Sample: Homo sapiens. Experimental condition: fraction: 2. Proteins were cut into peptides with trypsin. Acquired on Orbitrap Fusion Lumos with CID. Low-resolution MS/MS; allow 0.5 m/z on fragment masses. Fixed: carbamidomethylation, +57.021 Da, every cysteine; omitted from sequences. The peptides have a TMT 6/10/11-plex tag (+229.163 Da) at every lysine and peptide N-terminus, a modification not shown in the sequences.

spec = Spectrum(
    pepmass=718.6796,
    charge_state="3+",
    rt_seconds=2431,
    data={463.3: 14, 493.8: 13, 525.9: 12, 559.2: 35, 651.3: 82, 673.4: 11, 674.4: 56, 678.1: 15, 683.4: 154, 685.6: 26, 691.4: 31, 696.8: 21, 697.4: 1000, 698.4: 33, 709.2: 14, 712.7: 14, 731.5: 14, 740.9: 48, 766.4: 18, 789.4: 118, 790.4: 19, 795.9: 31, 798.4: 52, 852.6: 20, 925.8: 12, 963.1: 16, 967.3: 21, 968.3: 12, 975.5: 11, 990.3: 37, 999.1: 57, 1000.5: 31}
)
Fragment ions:
b3 559.2
b4 674.4
y9 2+ 683.4
y10 2+ 740.9
b5 789.4
b5 isotope 790.4
b10 2+ 795.9
y11 2+ 798.4
Best hit: DVDDDGEEKELM(+15.99)ER (99%)
Calculated mass: 2153.0200 Da
Precursor error: -1.4 ppm
Matched intensity: 25%
Protein: ATP-binding cassette sub-family F member 1 (ABCF1, Q8NE71)
Residues: 87-100
Order not shown by the fragments: D1-D3, G6-E10, L11-R14